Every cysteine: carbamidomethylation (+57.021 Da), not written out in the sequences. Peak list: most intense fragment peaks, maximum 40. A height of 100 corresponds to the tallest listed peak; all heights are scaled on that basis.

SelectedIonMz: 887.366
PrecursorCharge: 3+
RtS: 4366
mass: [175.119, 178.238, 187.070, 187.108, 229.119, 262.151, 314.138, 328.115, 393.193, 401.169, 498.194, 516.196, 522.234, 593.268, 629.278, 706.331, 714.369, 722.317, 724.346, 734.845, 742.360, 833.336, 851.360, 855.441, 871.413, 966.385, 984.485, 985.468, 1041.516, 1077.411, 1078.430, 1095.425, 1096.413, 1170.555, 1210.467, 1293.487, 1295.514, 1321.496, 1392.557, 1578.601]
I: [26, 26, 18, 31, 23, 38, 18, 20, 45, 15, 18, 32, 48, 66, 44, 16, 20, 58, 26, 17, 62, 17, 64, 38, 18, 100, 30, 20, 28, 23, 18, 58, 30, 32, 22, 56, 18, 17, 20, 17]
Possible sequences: {"LPSESDLLEGEVT[+79.9663]DEDEEAEMSR": 0.99}
Molecular formula: C104H167N26O51PS
Theoretical neutral mass: 2659.0732 Da
Share of listed intensity explained: 78%
Cleavages seen: 16 of 22
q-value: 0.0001
Protein match: Inactive phospholipase C-like protein 1 (Plcl1, Q3USB7)
Position in protein: 545-567
Order not fixed by the main ion series: L1-D6, V12-T13
Peak labels: y1 (175.119) | y2 (262.151) | y3 (393.193) | y4 (522.234) | y5 (593.268) | y6 (722.317) | y7 (851.360) | y8 (966.385) | y9 (1095.425) | y10 (1210.467) | b6 (629.278) | b7 (742.360) | b8 (855.441) | b9 (984.485) | b10 (1041.516) | b11 (1170.555) | y7-H2O (833.336) | y9-H2O (1077.411) | y11-H3PO4 (1293.487) | y12-H3PO4 (1392.557) | b7-H2O (724.346) | a7 (714.369) | int(EG) (187.070) | int(DL) (229.119) | int(PSES) (401.169) | int(PSESD) (516.196)

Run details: The sample derives from Mus musculus. The sample: strain: C57; material: sensorimotor cortex homogenate; treatment: alpha-synuclein preformed fibrils; time: 3 months post-injection; extract: phosphopeptide enrichment (PolyMAC). Proteolysis: trypsin. Recorded with HCD fragmentation (instrument: Orbitrap Fusion Lumos).